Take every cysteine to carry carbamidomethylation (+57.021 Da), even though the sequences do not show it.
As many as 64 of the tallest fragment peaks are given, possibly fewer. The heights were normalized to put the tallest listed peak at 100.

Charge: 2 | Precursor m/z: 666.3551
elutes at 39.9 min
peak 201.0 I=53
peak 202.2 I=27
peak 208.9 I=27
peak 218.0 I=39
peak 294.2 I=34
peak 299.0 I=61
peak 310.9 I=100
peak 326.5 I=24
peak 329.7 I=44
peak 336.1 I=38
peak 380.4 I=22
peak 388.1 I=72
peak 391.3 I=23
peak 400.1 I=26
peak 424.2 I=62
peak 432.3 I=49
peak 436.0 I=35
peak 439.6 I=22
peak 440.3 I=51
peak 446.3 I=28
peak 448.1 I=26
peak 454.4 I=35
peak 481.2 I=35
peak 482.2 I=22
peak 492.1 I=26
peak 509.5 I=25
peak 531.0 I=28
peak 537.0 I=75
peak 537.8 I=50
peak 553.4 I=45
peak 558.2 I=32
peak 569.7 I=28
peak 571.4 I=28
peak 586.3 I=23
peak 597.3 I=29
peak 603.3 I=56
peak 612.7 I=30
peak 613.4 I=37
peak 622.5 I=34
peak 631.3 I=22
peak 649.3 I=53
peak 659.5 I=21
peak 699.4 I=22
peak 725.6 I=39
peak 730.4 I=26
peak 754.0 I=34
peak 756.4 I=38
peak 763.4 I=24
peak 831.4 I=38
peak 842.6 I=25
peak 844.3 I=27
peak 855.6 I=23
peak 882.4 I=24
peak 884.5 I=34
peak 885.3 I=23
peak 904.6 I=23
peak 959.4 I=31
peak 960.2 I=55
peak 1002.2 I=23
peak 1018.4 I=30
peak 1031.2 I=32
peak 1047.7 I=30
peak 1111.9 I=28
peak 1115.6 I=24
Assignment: GCETKPITGLAGK - fairly high
Mods: only the fixed ones
Elemental formula: C56H98N16O19S
Bond coverage: 5 of 12
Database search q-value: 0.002
Protein: Lipopolysaccharide heptosyltransferase 3 (waaQ, P25742)
Position in protein: 226-238
Organism: Escherichia coli
Matched peaks:
peak 201.0 I=53 (n/a)
peak 202.2 I=27 (n/a)
peak 208.9 I=27 (n/a)
peak 218.0 I=39 (b2)
peak 294.2 I=34 (n/a)
peak 299.0 I=61 (n/a)
peak 310.9 I=100 (n/a)
peak 326.5 I=24 (n/a)
peak 329.7 I=44 (n/a)
peak 336.1 I=38 (n/a)
peak 380.4 I=22 (n/a)
peak 388.1 I=72 (y4)
peak 391.3 I=23 (n/a)
peak 400.1 I=26 (n/a)
peak 424.2 I=62 (n/a)
peak 432.3 I=49 (n/a)
peak 436.0 I=35 (n/a)
peak 439.6 I=22 (n/a)
peak 440.3 I=51 (n/a)
peak 446.3 I=28 (n/a)
peak 448.1 I=26 (b4)
peak 454.4 I=35 (n/a)
peak 481.2 I=35 (n/a)
peak 482.2 I=22 (n/a)
peak 492.1 I=26 (n/a)
peak 509.5 I=25 (n/a)
peak 531.0 I=28 (n/a)
peak 537.0 I=75 (n/a)
peak 537.8 I=50 (n/a)
peak 553.4 I=45 (n/a)
peak 558.2 I=32 (b5-H2O or y11^2)
peak 569.7 I=28 (n/a)
peak 571.4 I=28 (n/a)
peak 586.3 I=23 (n/a)
peak 597.3 I=29 (n/a)
peak 603.3 I=56 (n/a)
peak 612.7 I=30 (n/a)
peak 613.4 I=37 (n/a)
peak 622.5 I=34 (n/a)
peak 631.3 I=22 (n/a)
peak 649.3 I=53 (n/a)
peak 659.5 I=21 (y7)
peak 699.4 I=22 (n/a)
peak 725.6 I=39 (n/a)
peak 730.4 I=26 (n/a)
peak 754.0 I=34 (n/a)
peak 756.4 I=38 (y8)
peak 763.4 I=24 (n/a)
peak 831.4 I=38 (n/a)
peak 842.6 I=25 (n/a)
peak 844.3 I=27 (n/a)
peak 855.6 I=23 (n/a)
peak 882.4 I=24 (n/a)
peak 884.5 I=34 (y9)
peak 885.3 I=23 (n/a)
peak 904.6 I=23 (n/a)
peak 959.4 I=31 (n/a)
peak 960.2 I=55 (n/a)
peak 1002.2 I=23 (n/a)
peak 1018.4 I=30 (n/a)
peak 1031.2 I=32 (n/a)
peak 1047.7 I=30 (n/a)
peak 1111.9 I=28 (n/a)
peak 1115.6 I=24 (n/a)

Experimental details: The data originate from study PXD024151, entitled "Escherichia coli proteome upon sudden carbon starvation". Origin (species): Escherichia coli. Experimental condition: material: cells. Proteins were subjected to digestion with trypsin. Spectra were recorded on LTQ Orbitrap Elite using CID fragmentation. MS2 resolution: low (0.5 m/z tolerance).